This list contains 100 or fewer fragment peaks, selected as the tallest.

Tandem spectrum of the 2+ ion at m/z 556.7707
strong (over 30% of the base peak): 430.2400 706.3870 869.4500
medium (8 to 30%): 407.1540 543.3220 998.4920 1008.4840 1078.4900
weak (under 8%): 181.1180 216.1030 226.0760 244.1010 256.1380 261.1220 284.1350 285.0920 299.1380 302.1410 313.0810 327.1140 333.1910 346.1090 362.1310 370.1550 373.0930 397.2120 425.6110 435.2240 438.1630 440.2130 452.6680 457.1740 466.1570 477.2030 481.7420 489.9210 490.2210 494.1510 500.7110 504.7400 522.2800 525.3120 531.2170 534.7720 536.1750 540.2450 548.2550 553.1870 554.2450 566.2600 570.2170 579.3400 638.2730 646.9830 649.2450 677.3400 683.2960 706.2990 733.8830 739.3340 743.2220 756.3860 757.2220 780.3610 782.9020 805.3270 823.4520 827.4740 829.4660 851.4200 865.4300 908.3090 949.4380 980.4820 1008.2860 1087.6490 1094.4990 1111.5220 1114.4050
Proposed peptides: {"NEYYLPWK": 0.99}
Modified residues: none
Formula: C55H73N11O14
Error: -6.3 ppm
Share of listed intensity explained: 64%
Bond coverage: 6 of 7
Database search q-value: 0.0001
Observed mass: 1111.527 Da
Order not fixed by the main ion series: W7-K8
Fragment annotation: 333.1910 y2; 430.2400 y3; 543.3220 y4; 706.3870 y5; 869.4500 y6; 435.2240 y6 2+; 998.4920 y7; 407.1540 b3; 570.2170 b4; 683.2960 b5; 780.3610 b6; 525.3120 y4-H2O; 980.4820 y7-H2O; 553.1870 b4-NH3; 548.2550 parent-NH3 2+; 284.1350 internal-PW; 440.2130 internal-YYL

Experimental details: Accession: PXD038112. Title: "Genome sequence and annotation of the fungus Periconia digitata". Sample from Periconia digitata. Sample conditions: strain: Y3 (CNCM I-4278); material: mycelium. The proteins were cleaved with trypsin. Instrument used: timsTOF Pro.